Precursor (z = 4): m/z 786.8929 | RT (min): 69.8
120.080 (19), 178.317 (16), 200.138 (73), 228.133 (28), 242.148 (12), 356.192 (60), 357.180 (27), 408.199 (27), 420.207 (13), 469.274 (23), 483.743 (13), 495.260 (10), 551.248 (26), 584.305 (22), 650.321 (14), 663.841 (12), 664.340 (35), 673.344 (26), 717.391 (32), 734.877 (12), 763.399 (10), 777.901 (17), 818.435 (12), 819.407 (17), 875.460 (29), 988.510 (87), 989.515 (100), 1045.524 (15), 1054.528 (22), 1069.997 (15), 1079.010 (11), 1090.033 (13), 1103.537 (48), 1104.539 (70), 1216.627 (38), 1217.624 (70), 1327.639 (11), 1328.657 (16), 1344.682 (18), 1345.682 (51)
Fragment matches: 717.39 = y6+ | 818.44 = y7+ +T | 875.46 = y8+ +G | 1054.53 = y18++ | 1090.03 = y19++ +A | 408.20 = b5+ | 819.41 = b9+ | 483.74 = b10++ +F | 1079.01 = b20++ | 988.51 = y17-H2O++ | 1045.52 = y18-H2O++ | 1070.00 = b20-H2O++ | 120.08 = F immonium
Proposed sequence: GGHGVPISNFANAQYYHEITIGTPPQTFK
Certainty: probable, 90%
Modifications: none
Formula: C144H210N38O42
Explained intensity: 27%
Order taken from the database: G1-V5, P6-N9, N12-T20, P24-K29

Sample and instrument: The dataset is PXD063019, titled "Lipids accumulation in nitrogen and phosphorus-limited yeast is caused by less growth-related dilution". The study's record names Yarrowia lipolytica and Rhodotorula toruloides. The sample: strain: IFO0880; material: cells; method: label-free data-dependent acquisition, Orbitrap Fusion Lumos. Proteins were proteolysed with trypsin. The method of fragmentation was HCD.